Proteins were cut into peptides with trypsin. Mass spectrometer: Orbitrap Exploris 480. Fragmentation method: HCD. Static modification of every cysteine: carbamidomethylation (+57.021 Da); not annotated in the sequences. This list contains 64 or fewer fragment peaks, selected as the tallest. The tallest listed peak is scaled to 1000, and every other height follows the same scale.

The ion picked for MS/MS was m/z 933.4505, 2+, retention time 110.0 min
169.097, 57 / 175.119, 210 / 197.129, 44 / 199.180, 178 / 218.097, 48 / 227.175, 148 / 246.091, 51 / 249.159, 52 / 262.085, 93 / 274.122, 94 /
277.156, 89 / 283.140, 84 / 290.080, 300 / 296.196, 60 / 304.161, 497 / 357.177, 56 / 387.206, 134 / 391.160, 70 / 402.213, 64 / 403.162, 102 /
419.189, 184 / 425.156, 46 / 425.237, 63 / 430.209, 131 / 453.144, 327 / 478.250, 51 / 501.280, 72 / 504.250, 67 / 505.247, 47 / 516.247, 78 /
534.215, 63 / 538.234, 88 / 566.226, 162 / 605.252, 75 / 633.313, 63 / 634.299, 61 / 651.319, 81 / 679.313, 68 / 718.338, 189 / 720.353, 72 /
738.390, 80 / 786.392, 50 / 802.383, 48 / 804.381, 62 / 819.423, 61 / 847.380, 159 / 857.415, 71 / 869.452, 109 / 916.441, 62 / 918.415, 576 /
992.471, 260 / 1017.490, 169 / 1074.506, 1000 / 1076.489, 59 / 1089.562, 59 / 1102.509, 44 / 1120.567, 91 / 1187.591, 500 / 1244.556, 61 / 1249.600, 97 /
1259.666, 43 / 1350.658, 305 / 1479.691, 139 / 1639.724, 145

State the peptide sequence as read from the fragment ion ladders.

The uncharged mass of the precursor at m/z 933.4505 (2+) is 1864.886 Da.

y ladder from the C-terminus, baseline water + proton = 19.018:
y1 175.119: +156.101 = R
y2 304.161: +129.042 = E
y3 419.189: +115.028 = D
y4 534.215: +115.026 = D
y5 605.252: +71.037 = A
y6 718.338: +113.086 = L/I
y7 847.380: +129.042 = E
y8 918.415: +71.035 = A
y9 1017.490: +99.075 = V
y10 1074.506: +57.016 = G
y11 1187.591: +113.085 = L/I
y12 1350.658: +163.067 = Y
y13 1479.691: +129.033 = E
y14 1639.724: +160.033 = C(+57.02)
Last y ion to MH+: 226.17 = a mass that would fit L/I + L/I

b ladder, starting at 1.007 for a proton, read from the N-terminus:
b2 227.175: +226.168 = a mass that would fit L/I + L/I
b3 387.206: +160.031 = C(+57.02)
b4 516.247: +129.041 = E
b5 679.313: +163.066 = Y

Sequence with mass gaps: <gap 226.168>CEYLGVAELADDER. Each L may be isoleucine.

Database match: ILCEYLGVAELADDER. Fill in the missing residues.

Gap 226.168 -> IL (226.168)
Whole peptide: calculated 1864.888 Da, measured 1864.886.

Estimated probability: 0.99
Marked peaks: y1 = 175.119 | a2 = 199.180 | b2 = 227.175 | int. YL-CO = 249.159 | int. CE-CO = 262.085 | int. LC = 274.122 | int. YL = 277.156 | int. CE = 290.080 | y2 = 304.161 | int. GVAE = 357.177 | b3 = 387.206 | int. LCE = 403.162 | y3 = 419.189 | int. CEY = 453.144 | b4 = 516.247 | y4 = 534.215 | int. LCEY = 566.226 | y5 = 605.252 | a5 = 651.319 | b5 = 679.313 | y6 = 718.338 | y7 = 847.380 | y8 = 918.415 | y9 = 1017.490 | y10 = 1074.506 | y11 = 1187.591 | y12 = 1350.658 | y13 = 1479.691 | y14 = 1639.724